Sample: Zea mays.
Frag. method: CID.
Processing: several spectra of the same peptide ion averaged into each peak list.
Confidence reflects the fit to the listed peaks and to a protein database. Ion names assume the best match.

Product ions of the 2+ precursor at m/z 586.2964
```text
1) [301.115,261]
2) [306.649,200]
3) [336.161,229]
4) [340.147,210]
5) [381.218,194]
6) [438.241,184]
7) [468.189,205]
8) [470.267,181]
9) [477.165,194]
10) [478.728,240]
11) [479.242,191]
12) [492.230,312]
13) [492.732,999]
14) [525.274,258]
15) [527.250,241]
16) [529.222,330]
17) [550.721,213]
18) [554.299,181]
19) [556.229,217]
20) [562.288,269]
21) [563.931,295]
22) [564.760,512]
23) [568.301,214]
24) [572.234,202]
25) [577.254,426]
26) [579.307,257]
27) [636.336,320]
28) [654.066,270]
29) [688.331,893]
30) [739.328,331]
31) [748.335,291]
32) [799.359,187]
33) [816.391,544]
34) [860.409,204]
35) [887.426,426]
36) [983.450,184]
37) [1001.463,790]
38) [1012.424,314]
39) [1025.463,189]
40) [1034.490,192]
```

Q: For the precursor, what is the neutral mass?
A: 1170.578 Da [(m/z − 1.00728) × 2].

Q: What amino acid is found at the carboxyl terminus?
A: Lysine (K)

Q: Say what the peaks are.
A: 336.161 = y6-NH3(2+), 381.218 = y3, 438.241 = y4, 492.230 = y9-H2O(2+), 492.732 = y9-NH3(2+), 525.274 = y5, 688.331 = y6, 799.359 = y7-NH3, 816.391 = y7, 887.426 = y8, 983.450 = y9-H2O, 1001.463 = y9, 1025.463 = b10

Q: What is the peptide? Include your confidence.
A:
1. GINAQYSGPHK (almost certain, 99%)

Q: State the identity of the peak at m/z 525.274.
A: m/z 525.274 is assigned as y5, that is, the last 5 residues (SGPHK), charge 1+.

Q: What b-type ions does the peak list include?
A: b10.

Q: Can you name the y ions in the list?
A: y3, y4, y5, y6, y7, y8 and y9.

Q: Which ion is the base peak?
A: The peak at m/z 492.732 comes from y9-NH3(2+), that is, the last 9 residues (NAQYSGPHK), charge 2+ after loss of ammonia.